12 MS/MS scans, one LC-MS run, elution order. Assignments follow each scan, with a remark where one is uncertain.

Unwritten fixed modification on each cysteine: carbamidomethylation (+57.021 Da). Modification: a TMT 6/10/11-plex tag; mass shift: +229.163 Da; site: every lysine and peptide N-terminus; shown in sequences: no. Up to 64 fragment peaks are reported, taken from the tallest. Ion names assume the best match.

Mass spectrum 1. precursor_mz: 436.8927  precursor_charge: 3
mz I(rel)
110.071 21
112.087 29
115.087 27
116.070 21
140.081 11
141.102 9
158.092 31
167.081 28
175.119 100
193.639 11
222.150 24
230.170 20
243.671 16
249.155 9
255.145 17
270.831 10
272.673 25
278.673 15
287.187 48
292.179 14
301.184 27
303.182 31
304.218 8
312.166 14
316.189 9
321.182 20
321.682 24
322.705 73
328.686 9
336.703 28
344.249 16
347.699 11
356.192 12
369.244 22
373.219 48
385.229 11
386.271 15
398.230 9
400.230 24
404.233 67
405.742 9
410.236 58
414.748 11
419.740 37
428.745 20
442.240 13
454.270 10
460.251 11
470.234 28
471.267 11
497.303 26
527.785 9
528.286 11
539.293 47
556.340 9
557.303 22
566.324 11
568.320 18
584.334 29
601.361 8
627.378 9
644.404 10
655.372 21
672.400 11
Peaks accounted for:
112.09 R-NH3 immonium
158.09 y1-NH3
175.12 y1
193.64 b1^2
230.17 cleaved tag
249.16 b2-NH3^2
292.18 b3-H2O^2
301.18 b3^2
336.70 b4^2
356.19 y3-NH3
373.22 y3
385.23 b5^2
386.27 b1
404.23 precursor-H3PO4^3
419.74 b6-H3PO4^2
442.24 y4-H3PO4
497.30 b2-NH3
539.29 y5-H3PO4
584.33 b3-NH3
601.36 b3
644.40 a4
655.37 b4-NH3
672.40 b4
Putative peptide: RQSAPS[+79.9663]PTR
Probability correct: 0.99
Calculated monoisotopic mass: 1307.6550 Da; Organism: Homo sapiens; Stretches of unproven order: Q2-S3, P7-T8

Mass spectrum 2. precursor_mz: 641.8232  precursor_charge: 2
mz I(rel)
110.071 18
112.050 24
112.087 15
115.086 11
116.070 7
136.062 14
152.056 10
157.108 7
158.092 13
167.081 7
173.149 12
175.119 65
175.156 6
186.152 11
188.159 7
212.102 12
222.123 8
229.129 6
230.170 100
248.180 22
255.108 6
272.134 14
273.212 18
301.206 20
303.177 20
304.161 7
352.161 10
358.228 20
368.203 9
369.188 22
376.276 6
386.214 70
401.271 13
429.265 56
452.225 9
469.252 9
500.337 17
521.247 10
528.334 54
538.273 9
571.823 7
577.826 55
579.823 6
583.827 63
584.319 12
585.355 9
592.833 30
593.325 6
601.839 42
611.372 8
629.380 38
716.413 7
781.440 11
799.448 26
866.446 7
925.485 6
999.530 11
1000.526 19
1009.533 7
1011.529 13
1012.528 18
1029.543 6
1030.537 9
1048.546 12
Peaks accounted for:
112.09 R-NH3 immonium
157.11 y1-H2O
158.09 y1-NH3
175.12 y1
212.10 int PN
230.17 cleaved tag
272.13 y2-NH3
273.21 a1
301.21 b1
358.23 b2
368.20 y3-H2O
369.19 y3-NH3
386.21 y3
401.27 a3
429.27 b3
469.25 y4-H3PO4
500.34 a4
528.33 b4
592.83 precursor-H3PO4^2
611.37 b5-H2O
629.38 b5
716.41 b6
799.45 b7-H3PO4
Putative peptide: AGAVTST[+79.9663]PNR
Probability correct: 0.99
Calculated monoisotopic mass: 1281.6281 Da; Organism: Homo sapiens; Stretches of unproven order: P8-N9

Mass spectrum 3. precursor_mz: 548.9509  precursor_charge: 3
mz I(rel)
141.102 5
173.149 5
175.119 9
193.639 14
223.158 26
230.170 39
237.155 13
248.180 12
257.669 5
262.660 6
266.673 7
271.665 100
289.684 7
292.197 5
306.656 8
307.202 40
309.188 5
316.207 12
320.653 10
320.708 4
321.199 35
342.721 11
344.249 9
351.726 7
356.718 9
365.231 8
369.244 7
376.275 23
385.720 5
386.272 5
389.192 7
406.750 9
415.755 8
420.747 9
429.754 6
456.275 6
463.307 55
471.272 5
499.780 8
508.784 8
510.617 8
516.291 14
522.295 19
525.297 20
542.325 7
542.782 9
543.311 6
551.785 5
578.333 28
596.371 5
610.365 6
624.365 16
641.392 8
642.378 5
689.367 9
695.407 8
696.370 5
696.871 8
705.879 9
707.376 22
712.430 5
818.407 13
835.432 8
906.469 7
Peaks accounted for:
193.64 b1^2
230.17 cleaved tag
237.16 b2^2
271.67 b3-H3PO4^2
320.65 b3^2
321.20 b4-H3PO4^2
356.72 b5-H3PO4^2
376.28 y1
386.27 b1
420.75 b6-H3PO4^2
456.28 b2-NH3
463.31 y2
516.29 precursor-H3PO4^3
542.33 b3-H3PO4
542.78 b8-H3PO4^2
578.33 y3
641.39 b4-H3PO4
689.37 y4-H2O
707.38 y4
712.43 b5-H3PO4
818.41 y5-NH3
835.43 y5
906.47 y6
Putative peptide: RSS[+79.9663]VAQEDSK
Probability correct: 0.98
Calculated monoisotopic mass: 1643.8286 Da; Organism: Homo sapiens; Stretches of unproven order: none

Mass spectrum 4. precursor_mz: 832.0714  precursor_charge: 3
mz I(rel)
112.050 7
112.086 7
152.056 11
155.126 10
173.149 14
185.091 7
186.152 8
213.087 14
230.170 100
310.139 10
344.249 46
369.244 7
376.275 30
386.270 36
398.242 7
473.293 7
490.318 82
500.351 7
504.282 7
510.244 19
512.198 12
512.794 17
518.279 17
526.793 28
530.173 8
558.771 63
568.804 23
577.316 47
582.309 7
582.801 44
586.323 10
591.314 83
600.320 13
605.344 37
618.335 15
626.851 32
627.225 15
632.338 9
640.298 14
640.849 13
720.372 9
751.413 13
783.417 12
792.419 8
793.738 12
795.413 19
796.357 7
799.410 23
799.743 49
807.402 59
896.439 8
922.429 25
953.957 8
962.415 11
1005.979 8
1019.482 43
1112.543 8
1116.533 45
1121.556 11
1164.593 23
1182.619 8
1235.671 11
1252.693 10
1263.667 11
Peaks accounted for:
112.09 R-NH3 immonium
185.09 int PS
213.09 int PD
230.17 cleaved tag
310.14 int PPD
376.28 y1
386.27 b1
398.24 b5-H3PO4^2
473.29 y2-NH3
490.32 y2
510.24 y7^2
512.20 int PPDSD
526.79 b7-H3PO4^2
530.17 int PDSDD
558.77 y8^2
591.31 b8-H3PO4^2
605.34 y3
627.23 int PPDSDD
640.30 b8^2
640.85 b9-H3PO4^2
720.37 y4
795.41 b12-H3PO4^2
799.41 precursor-H3PO4^3
799.74 precursor-H3PO4^3 M+1
807.40 y5
896.44 b14-H3PO4^2
922.43 y6
953.96 b15-H3PO4^2
1005.98 y16-H3PO4^2
1019.48 y7
1116.53 y8
Putative peptide: RPSRS[+79.9663]QEEVPPDSDDNK
Probability correct: 0.65
Also possible: RPS[+79.9663]RSQEEVPPDSDDNK (confidence 0.30)
Organism: Homo sapiens

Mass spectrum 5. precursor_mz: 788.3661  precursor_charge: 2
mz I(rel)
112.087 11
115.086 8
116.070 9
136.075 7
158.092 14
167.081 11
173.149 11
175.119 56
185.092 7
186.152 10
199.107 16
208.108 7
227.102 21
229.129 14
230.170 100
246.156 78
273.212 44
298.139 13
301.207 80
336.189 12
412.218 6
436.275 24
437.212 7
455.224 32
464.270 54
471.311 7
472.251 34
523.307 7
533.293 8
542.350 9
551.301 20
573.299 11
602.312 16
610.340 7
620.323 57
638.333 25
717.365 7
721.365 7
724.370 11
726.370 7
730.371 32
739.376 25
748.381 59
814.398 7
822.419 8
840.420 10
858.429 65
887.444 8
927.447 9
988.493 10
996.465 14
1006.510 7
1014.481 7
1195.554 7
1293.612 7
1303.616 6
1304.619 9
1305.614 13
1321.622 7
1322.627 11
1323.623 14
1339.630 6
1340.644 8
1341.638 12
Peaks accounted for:
112.09 R-NH3 immonium
136.08 Y immonium
158.09 y1-NH3
167.08 int PS-H2O
175.12 y1
185.09 int PS
199.11 int TP
227.10 int PE
229.13 y2-NH3
230.17 cleaved tag
246.16 y2
273.21 a1
298.14 int PEA
301.21 b1
436.28 a2
455.22 y4-NH3
464.27 b2
472.25 y4
523.31 a3
533.29 b3-H2O
551.30 b3
573.30 y5
620.32 b4-H3PO4
739.38 precursor-H3PO4^2
840.42 y8-H2O
858.43 y8
927.45 y9-H3PO4
1006.51 b8-H3PO4
1014.48 y10-H3PO4
Putative peptide: AYSS[+79.9663]PSTTPEAR
Probability correct: 0.55
Also possible: AYSSPST[+79.9663]TPEAR (confidence 0.30); AYSSPSTT[+79.9663]PEAR (confidence 0.05)
Organism: Homo sapiens

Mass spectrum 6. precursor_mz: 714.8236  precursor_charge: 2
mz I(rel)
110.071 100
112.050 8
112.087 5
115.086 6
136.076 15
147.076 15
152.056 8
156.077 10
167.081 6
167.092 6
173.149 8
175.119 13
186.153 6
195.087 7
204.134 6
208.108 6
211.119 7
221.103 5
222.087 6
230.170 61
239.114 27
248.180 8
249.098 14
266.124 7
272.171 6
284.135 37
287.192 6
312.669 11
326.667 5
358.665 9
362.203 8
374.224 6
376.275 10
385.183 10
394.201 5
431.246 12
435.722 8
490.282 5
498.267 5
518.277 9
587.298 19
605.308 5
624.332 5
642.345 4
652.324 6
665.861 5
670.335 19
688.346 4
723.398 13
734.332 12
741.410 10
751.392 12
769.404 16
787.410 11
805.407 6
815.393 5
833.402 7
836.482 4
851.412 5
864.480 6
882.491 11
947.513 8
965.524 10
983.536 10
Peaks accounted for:
110.07 H immonium
147.08 y1
230.17 cleaved tag
266.12 y2-H2O
284.14 y2
287.19 b1
374.22 b2
385.18 y3
431.25 b3
490.28 a4
498.27 y4
518.28 b4
587.30 b5-H3PO4
734.33 b6-H3PO4
833.40 b7-H3PO4
Putative peptide: GSGSS[+79.9663]M[+15.9949]VLTHQ
Probability correct: 0.90
Also possible: GSGSSM[+15.9949]VLT[+79.9663]HQ (confidence 0.10)
Calculated monoisotopic mass: 1427.6319 Da; Organism: Homo sapiens; Stretches of unproven order: S5-V7

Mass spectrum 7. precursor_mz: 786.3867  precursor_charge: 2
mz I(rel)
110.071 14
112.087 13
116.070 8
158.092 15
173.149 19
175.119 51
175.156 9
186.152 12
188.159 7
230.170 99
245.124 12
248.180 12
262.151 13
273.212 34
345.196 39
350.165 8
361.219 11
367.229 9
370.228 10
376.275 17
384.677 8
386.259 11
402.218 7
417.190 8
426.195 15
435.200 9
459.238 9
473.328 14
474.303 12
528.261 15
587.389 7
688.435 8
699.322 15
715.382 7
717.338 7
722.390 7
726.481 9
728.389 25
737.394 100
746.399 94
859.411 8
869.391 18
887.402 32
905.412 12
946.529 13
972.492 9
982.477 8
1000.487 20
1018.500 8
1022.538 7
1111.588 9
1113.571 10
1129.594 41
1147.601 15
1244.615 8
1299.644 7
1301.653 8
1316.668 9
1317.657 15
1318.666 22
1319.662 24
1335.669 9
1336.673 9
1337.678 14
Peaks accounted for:
112.09 R-NH3 immonium
158.09 y1-NH3
175.12 y1
230.17 cleaved tag
245.12 y2-NH3
262.15 y2
345.20 b1
361.22 y3
402.22 b2
459.24 b3
474.30 y4
528.26 b4-H3PO4
587.39 y5
688.44 y6
699.32 b6-H3PO4
737.39 precursor-H3PO4^2
887.40 b8-H3PO4
946.53 y9
1000.49 b9-H3PO4
1113.57 b10-H3PO4
1129.59 y12-H3PO4
Putative peptide: DGGS[+79.9663]GNSTIIVSR
Probability correct: 0.95
Also possible: DGGSGNS[+79.9663]TIIVSR (confidence 0.05)
Calculated monoisotopic mass: 1570.7555 Da; Organism: Homo sapiens; Stretches of unproven order: G5-S7

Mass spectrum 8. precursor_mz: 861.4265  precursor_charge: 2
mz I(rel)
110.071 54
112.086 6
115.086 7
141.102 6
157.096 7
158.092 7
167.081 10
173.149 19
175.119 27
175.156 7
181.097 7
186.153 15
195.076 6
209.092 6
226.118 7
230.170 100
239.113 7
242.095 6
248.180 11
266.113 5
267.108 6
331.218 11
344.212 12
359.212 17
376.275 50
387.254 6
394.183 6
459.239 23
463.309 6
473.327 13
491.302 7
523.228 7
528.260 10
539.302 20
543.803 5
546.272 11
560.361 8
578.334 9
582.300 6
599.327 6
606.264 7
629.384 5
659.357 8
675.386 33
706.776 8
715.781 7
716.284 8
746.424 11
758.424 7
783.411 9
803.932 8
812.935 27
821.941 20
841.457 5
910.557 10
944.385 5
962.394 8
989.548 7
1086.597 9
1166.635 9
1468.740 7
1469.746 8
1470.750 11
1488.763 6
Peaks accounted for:
112.09 R-NH3 immonium
158.09 y1-NH3
175.12 y1
230.17 cleaved tag
344.21 b1
459.24 b2
528.26 b3-H2O
546.27 b3
582.30 y5-NH3
599.33 y5
659.36 b4
758.42 b5
783.41 y7
841.46 b6-H3PO4
Putative peptide: NDSLVT[+79.9663]PSPQQAR
Probability correct: 0.98
Calculated monoisotopic mass: 1720.8348 Da; Organism: Homo sapiens; Stretches of unproven order: P7-S8, P9-A12

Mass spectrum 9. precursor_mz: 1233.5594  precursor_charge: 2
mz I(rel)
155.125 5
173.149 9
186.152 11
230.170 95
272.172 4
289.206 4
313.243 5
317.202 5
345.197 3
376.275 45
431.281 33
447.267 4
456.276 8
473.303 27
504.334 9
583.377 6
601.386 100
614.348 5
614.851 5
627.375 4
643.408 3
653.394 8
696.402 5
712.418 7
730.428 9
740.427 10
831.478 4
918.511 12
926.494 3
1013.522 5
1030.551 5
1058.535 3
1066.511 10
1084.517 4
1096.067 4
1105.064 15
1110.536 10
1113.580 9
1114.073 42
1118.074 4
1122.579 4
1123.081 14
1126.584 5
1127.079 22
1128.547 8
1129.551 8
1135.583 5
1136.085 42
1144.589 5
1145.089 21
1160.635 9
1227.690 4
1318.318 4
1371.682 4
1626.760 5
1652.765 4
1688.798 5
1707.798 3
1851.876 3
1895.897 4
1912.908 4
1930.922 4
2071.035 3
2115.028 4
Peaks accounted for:
230.17 cleaved tag
289.21 a1
317.20 b1
376.28 y1
456.28 b2-NH3
473.30 b2
504.33 y2
583.38 y3-H2O
601.39 y3
653.39 b4-H2O
712.42 y4-H2O
730.43 y4
740.43 b5-H3PO4
831.48 y5
918.51 y6
926.49 b7-H3PO4
1160.64 y8
Putative peptide: SRPTS[+79.9663]EGS[+79.9663]DIESTEPQK
Probability correct: 0.35
Also possible: SRPT[+79.9663]SEGS[+79.9663]DIESTEPQK (confidence 0.30); SRPTS[+79.9663]EGSDIES[+79.9663]TEPQK (confidence 0.15); SRPT[+79.9663]SEGSDIES[+79.9663]TEPQK (confidence 0.10)
Organism: Homo sapiens

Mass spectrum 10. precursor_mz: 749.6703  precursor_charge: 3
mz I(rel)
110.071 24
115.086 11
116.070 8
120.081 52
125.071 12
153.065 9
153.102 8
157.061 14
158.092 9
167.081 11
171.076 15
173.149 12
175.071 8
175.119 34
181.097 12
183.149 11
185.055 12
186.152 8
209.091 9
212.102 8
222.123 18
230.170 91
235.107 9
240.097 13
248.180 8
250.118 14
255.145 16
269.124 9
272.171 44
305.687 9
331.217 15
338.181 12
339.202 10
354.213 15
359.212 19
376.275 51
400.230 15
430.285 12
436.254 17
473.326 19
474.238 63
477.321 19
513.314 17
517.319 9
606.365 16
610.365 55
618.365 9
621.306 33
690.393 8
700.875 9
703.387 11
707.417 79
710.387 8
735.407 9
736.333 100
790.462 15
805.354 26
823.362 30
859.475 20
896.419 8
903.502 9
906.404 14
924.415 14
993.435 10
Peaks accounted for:
120.08 F immonium
157.06 int SS-H2O
158.09 y1-NH3
175.07 int SS
175.12 y1
230.17 cleaved tag
255.15 y2-NH3
272.17 y2
305.69 y5^2
331.22 a1
339.20 int PLQ
354.21 y6^2
359.21 b1
400.23 y3
436.25 int PPLQ
474.24 b2
513.31 y4
610.37 y5
621.31 b3
690.39 y6-NH3
707.42 y6
736.33 b4
790.46 y7-H3PO4
805.35 b5-H2O
823.36 b5
896.42 a6
906.40 b6-H2O
924.42 b6
993.44 b7-H2O
Putative peptide: EDFDSTSSSSST[+79.9663]PPLQPR
Probability correct: 0.75
Also possible: EDFDSTSSSSS[+79.9663]TPPLQPR (confidence 0.10); EDFDSTSSSS[+79.9663]STPPLQPR (confidence 0.05)
Organism: Homo sapiens

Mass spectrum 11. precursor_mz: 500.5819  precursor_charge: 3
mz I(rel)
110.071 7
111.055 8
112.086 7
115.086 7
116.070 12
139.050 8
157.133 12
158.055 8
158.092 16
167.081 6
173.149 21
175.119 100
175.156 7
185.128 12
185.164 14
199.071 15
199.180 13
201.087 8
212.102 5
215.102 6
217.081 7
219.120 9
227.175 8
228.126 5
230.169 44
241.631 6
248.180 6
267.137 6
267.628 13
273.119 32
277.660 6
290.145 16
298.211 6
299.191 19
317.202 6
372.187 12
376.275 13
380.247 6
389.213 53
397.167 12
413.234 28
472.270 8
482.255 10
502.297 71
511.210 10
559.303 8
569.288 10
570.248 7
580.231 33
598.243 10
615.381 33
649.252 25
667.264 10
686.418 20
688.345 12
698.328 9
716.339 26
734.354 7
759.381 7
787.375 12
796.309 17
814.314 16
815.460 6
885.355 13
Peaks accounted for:
112.09 R-NH3 immonium
157.13 int AL-CO
158.09 y1-NH3
175.12 y1
185.13 int AL
199.07 int SE-H2O
199.18 int LL-CO
201.09 int EA
215.10 int VD
217.08 int SE
227.18 int LL
230.17 cleaved tag
273.12 y2-NH3
290.15 y2
298.21 int ALL
299.19 y5-H2O^2
372.19 y3-NH3
389.21 y3
397.17 b1
413.23 b2-H3PO4
502.30 y4
511.21 b2
570.25 a3
580.23 b3-H2O
598.24 b3
615.38 y5
667.26 b4-H2O
686.42 y6
716.34 b5-H3PO4
787.38 b6-H3PO4
796.31 b5-H2O
814.31 b5
815.46 y7
885.36 b6
Putative peptide: S[+79.9663]NSSEALLVDR
Probability correct: 0.98
Calculated monoisotopic mass: 1498.7231 Da; Organism: Homo sapiens; Stretches of unproven order: none

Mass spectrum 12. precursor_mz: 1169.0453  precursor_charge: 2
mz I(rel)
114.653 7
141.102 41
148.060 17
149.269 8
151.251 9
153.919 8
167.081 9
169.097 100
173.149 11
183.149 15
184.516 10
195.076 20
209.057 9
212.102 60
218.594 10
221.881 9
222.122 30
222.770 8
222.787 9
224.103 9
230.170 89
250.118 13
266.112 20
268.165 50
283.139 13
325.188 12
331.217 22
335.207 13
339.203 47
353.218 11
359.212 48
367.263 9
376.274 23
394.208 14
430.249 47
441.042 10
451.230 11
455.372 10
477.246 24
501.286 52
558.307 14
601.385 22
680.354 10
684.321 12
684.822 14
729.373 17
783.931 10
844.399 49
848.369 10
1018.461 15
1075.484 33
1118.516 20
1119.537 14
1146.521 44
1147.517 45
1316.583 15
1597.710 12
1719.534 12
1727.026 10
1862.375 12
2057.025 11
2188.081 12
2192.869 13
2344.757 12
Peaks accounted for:
148.06 y1
230.17 cleaved tag
268.17 int PAV
283.14 int NPA
325.19 int PIN
331.22 a1
339.20 int PAVA
359.21 b1
430.25 b2
501.29 b3
558.31 b4
729.37 b6
844.40 b7
1018.46 b9
1075.48 b10
1146.52 b11
1147.52 b11 M+1
1316.58 b13-H3PO4
Putative peptide: EAAGGNDSSGATS[+79.9663]PINPAVALE
Probability correct: 0.95
Calculated monoisotopic mass: 2336.0736 Da; Organism: Homo sapiens; Stretches of unproven order: G5-N6, T12-L21

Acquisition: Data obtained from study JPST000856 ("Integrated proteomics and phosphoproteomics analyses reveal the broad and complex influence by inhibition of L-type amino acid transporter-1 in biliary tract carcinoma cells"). The sample derives from Homo sapiens. Sample conditions: strain: HuCCT1; material: biliary tract cancer cells; extract: IMAC phosphopeptide enrichment. The enzyme used for digestion was trypsin. Spectra were acquired on Q Exactive.